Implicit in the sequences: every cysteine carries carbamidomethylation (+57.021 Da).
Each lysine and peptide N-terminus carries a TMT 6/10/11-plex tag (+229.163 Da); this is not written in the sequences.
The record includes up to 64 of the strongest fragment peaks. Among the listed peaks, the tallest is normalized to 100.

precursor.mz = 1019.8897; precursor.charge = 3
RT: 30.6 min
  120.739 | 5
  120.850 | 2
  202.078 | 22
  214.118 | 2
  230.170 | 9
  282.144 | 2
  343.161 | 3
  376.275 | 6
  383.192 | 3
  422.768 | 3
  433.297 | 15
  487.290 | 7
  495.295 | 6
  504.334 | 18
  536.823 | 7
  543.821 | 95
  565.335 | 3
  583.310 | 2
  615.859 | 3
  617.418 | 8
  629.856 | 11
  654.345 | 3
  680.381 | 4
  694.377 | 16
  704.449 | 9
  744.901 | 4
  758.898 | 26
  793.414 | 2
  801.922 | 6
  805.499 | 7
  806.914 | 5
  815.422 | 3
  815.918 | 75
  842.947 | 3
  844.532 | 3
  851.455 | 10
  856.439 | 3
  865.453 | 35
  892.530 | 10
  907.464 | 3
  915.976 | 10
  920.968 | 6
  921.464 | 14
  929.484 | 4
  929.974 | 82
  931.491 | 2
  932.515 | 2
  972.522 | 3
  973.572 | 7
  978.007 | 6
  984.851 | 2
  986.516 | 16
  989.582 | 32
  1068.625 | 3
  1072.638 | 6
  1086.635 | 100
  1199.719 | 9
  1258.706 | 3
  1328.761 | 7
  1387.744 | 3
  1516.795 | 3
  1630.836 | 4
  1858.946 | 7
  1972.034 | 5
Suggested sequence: GKAEEVGEEENVELPPSTSLAGK (very strong)
Formula: C124[13C]12H224N29[15N]3O46 | Theoretical neutral mass: 3056.6486 Da | Precursor mass error: -0.4 ppm | Share of listed intensity explained: 88% | Backbone bonds with an ion: 19 of 22 | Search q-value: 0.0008 | Neutral mass: 3056.647 Da | Residues whose order the peaks leave open: G1-E4
Annotation: internal NV at 214.118, intact tag at 230.170, internal PPS at 282.144, internal ENV at 343.161, y1 at 376.275, internal PPST at 383.192, b4++ at 422.768, y2 at 433.297, b5++ at 487.290, y8++ at 495.295, y3 at 504.334, b6++ at 536.823, y9++ at 543.821, b7++ at 565.335, internal PPSTSL at 583.310, y4 at 617.418, b8++ at 629.856, b9++ at 694.377, y5 at 704.449, b10++ at 758.898, y6 at 805.499, b11-H2O++ at 806.914, b11++ at 815.918, b4 at 844.532, b12++ at 865.453, y7 at 892.530, b13-H2O++ at 920.968, b13-NH3++ at 921.464, b13++ at 929.974, b5 at 973.572, b14-NH3++ at 978.007, b14++ at 986.516, y8 at 989.582, y9-H2O at 1068.625, b6 at 1072.638, y9 at 1086.635, y10 at 1199.719, b8 at 1258.706, y11 at 1328.761, b9 at 1387.744, b10 at 1516.795, b11 at 1630.836, b13 at 1858.946, b14 at 1972.034

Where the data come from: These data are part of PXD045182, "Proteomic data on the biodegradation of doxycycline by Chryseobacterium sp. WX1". Species sampled: Chryseobacterium sp. P567. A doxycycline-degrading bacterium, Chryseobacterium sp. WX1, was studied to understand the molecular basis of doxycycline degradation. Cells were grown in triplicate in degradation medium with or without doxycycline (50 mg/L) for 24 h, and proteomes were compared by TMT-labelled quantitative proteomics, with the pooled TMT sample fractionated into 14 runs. Sample details: strain: WX1; material: cells; time: 24 h; medium: doxycycline degradation medium. The peptides come from proteins digested with trypsin. MS/MS on Orbitrap Exploris 480, fragmentation by HCD.